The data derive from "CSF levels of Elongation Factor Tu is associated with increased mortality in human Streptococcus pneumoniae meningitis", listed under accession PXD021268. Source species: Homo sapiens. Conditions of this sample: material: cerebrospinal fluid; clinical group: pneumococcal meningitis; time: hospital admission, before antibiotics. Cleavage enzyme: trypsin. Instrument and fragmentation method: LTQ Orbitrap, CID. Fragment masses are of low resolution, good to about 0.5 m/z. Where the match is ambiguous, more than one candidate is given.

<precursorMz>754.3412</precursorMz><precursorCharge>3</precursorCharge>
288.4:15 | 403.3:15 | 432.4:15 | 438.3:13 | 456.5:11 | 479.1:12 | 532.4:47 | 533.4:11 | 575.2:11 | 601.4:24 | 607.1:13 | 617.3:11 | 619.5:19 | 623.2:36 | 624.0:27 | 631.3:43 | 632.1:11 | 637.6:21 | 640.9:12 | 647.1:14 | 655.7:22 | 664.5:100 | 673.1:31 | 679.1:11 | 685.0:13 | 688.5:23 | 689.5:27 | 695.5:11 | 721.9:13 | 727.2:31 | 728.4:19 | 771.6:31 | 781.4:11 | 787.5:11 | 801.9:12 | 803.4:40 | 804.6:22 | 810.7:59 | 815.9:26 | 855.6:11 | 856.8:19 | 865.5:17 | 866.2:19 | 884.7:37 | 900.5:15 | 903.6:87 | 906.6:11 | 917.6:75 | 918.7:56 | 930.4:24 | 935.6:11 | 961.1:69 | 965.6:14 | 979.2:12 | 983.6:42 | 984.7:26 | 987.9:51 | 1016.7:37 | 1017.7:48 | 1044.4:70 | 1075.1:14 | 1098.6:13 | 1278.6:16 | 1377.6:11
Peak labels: y(2) +LR (288.4); y(3) +D (403.3); y(4) +E (532.4); y(5) +V (631.3); y(6) +G (688.5); y(7) +D (803.4); y(8) +N (917.6); y(9) +V (1016.7); y(11) +DM(ox) (1278.6); y(12) +V (1377.6); y(12) 2+ (689.5); y(14) 2+ +AL (781.4); b(7) (771.6); b(8) +L (884.7); b(9) +V (983.6); b(10) +D (1098.6); b(11) 2+ +M(ox) (623.2); b(12) 2+ +V (673.1); b(14) 2+ +ND (787.5); b(15) 2+ +G (815.9); b(16) 2+ +V (865.5); b(17) 2+ +E (930.4); b(18) 2+ +D (987.9); b(19) 2+ +L (1044.4); y(8)-NH3 (900.5); b(9)-H2O (965.6); a(5) (601.4); y(4) iso1 (533.4); y(7) iso1 (804.6); y(8) iso1 (918.7); b(9) iso1 (984.7)
Possible identities: {"KDQQEAALVDM(ox)VNDGVEDLR": "almost certain"}
Calculated monoisotopic mass: 2260.0641 Da
Error: -27.6 ppm
Intensity explained: 54%
Order taken from the database: K1-A6